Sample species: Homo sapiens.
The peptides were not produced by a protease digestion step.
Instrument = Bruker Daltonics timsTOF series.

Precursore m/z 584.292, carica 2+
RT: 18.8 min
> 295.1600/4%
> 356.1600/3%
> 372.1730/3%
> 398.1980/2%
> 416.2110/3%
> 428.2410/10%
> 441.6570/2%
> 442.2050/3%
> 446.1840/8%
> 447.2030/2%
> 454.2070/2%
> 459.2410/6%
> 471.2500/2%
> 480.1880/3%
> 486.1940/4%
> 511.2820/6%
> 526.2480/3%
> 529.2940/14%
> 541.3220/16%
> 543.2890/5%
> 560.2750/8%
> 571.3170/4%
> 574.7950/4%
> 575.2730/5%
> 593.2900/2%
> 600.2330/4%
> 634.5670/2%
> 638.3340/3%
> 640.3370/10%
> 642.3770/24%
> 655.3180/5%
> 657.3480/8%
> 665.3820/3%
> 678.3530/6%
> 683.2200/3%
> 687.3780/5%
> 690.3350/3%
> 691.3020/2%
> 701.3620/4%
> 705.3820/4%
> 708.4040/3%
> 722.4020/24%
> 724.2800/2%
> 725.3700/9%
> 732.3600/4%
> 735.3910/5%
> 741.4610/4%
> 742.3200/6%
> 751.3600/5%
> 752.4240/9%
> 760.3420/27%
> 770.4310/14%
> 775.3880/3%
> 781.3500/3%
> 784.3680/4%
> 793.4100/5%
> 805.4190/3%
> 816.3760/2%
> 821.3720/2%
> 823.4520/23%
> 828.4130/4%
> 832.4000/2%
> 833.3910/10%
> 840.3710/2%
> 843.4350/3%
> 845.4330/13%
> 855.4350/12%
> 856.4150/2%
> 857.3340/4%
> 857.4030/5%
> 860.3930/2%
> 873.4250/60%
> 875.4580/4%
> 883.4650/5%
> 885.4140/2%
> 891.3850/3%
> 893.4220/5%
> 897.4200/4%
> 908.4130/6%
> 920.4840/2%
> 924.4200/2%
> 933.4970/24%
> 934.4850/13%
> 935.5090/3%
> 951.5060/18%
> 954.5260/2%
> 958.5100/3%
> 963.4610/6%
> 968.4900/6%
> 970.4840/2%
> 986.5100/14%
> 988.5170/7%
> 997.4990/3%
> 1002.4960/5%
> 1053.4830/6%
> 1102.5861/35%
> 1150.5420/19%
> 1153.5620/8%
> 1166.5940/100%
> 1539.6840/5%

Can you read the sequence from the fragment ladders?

The precursor at m/z 584.292, charge 2+, has a neutral mass of 1166.569 Da.

The y ions, taken from the C-terminus, build up from water plus a proton (19.018):
y2 295.1600: +276.1422 = a gap (could be L/I + Y, in either order)
y? 665.3820: +370.2220 = an unassigned stretch
y? 722.4020: +57.0200 = G
y? 823.4520: +101.0500 = T
y? 951.5060: +128.0540 = Q
Beyond the last y ion, up to the whole peptide (MH+): 216.07 = a gap (could be D + T, or E + S, in either order)

Here is the b series, read from the N-terminus and starting from a proton (1.007):
b? 446.1840: +445.1767 = an unassigned stretch
b? 760.3420: +314.1580 = a gap (could be K + W, in either order)
b? 873.4250: +113.0830 = L/I
b? 986.5100: +113.0850 = L/I
From the end of the b ladder to the whole peptide (MH+, less water): 163.06 = Y

From b 760.3420, y 665.3820 and the neutral mass: 257.14 = a gap (could be E + K, or R + T, in either order)

Together the steps give [216.07]QTG[257.14]LLY, with each open stretch written as its mass. Each L may be isoleucine.

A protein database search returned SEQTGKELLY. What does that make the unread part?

216.07 = SE (calculated 216.075)
257.14 = KE (calculated 257.138)
Whole peptide: calculated 1166.582 Da, measured 1166.569.

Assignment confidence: very high, 99%
Peak assignments:
y2 +LY: 295.1600
y5 +KEL: 665.3820
y6 +G: 722.4020
y7 +T: 823.4520
y8 +Q: 951.5060
b4: 446.1840
b7 +GKE: 760.3420
b8 +L: 873.4250
b9 +L: 986.5100
y6-NH3: 705.3820
y8-H2O: 933.4970
y8-NH3: 934.4850
b9-H2O: 968.4900
a8: 845.4330
a9: 958.5100
int(TGKE): 416.2110
int(GKEL): 428.2410